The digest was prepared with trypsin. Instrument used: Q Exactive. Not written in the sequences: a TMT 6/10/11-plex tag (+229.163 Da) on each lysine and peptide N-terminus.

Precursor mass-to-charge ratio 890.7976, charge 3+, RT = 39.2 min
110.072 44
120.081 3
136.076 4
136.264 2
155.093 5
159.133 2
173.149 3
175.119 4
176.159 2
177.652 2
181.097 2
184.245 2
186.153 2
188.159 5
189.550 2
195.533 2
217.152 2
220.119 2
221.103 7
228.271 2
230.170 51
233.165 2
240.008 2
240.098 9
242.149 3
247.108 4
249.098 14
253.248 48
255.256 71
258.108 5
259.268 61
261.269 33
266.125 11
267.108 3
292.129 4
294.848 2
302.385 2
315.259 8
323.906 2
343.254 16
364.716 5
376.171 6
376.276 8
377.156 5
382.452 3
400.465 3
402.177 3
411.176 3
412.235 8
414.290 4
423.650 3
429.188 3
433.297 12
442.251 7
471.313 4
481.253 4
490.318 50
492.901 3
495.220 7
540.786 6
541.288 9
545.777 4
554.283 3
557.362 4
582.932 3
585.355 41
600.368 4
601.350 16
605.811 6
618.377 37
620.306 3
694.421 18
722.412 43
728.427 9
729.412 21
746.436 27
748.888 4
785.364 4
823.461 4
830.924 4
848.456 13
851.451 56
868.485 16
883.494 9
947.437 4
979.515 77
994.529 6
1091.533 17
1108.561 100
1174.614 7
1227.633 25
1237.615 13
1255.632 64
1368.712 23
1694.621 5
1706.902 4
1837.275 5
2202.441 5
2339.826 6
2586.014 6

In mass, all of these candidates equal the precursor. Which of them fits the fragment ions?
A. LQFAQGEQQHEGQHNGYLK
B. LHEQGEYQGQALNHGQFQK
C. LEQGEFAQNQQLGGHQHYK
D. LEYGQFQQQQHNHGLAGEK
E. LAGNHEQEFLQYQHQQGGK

Chosen: E (LAGNHEQEFLQYQHQQGGK).

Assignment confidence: 99%
Peaks accounted for: [(1108.561, "b8"), (979.515, "b7"), (1255.632, "b9"), (851.451, "b6"), (230.170, "intact tag"), (490.318, "y3"), (110.072, "imm(H)"), (722.412, "b5"), (585.355, "b4"), (618.377, "y4"), (746.436, "y5"), (1227.633, "a9"), (1368.712, "b10"), (729.412, "y5-17"), (694.421, "a5"), (1091.533, "b8-17"), (343.254, "b1"), (601.350, "y4-17"), (249.098, "internal HE-18"), (1237.615, "b9-18"), (433.297, "y2"), (266.125, "internal QH"), (883.494, "y6"), (240.098, "internal EQ-18"), (315.259, "a1"), (376.276, "y1"), (1174.614, "y8"), (442.251, "y6^2"), (994.529, "y7-17"), (258.108, "internal EQ"), (414.290, "b2"), (471.313, "b3"), (748.888, "b11^2"), (545.777, "b8-18^2"), (823.461, "a6"), (557.362, "a4"), (481.253, "b7-18^2"), (136.076, "imm(Y)"), (600.368, "y4-18"), (292.129, "internal QY"), (429.188, "internal YQH"), (120.081, "imm(F)"), (267.108, "internal HE"), (242.149, "internal LQ"), (217.152, "y2^2")]